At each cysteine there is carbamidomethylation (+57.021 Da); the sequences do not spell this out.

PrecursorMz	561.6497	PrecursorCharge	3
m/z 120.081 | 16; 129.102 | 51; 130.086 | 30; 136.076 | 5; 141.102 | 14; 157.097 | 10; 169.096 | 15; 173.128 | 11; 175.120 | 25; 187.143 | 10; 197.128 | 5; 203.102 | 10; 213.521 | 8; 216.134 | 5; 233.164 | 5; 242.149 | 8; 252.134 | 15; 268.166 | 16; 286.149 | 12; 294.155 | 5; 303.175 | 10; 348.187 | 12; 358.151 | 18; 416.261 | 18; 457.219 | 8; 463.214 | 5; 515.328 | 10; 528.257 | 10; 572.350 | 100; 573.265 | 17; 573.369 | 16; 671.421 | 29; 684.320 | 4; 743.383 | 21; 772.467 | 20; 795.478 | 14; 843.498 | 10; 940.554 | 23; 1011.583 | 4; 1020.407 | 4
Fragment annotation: 129.102 -> internal VG-CO; 136.076 -> imm Y; 141.102 -> internal AP-CO; 157.097 -> internal VG; 169.096 -> internal AP; 175.120 -> y1; 216.134 -> b2; 242.149 -> internal IQ; 268.166 -> internal VAP; 286.149 -> y2-NH3; 294.155 -> internal GHV; 303.175 -> y2; 358.151 -> internal YGH; 416.261 -> y3; 457.219 -> internal YGHV; 515.328 -> y4; 572.350 -> y5; 671.421 -> y6; 743.383 -> b7; 772.467 -> y7; 843.498 -> y8; 940.554 -> y9; 1011.583 -> y10
Suggested sequence: SKYGHVAPATVGVIQR (high)
Formula: C75H123N23O21 | Explained intensity: 70% | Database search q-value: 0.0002 | Protein match: Helicase HerA-like C-terminal domain-containing protein (SAMN04488557_0730, A0A1I7MY10) | Residues: 201-216 | Neutral mass: 1681.927 Da

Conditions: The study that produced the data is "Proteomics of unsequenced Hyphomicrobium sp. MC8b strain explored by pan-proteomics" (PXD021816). The sample was obtained from Hyphomicrobium sp. MC8b. The sample: strain: MC8b; material: cells; medium: mineral minimal medium; time: exponential phase; genome: PRJEB40967. Proteolytic enzyme: trypsin. Spectra from Q Exactive HF.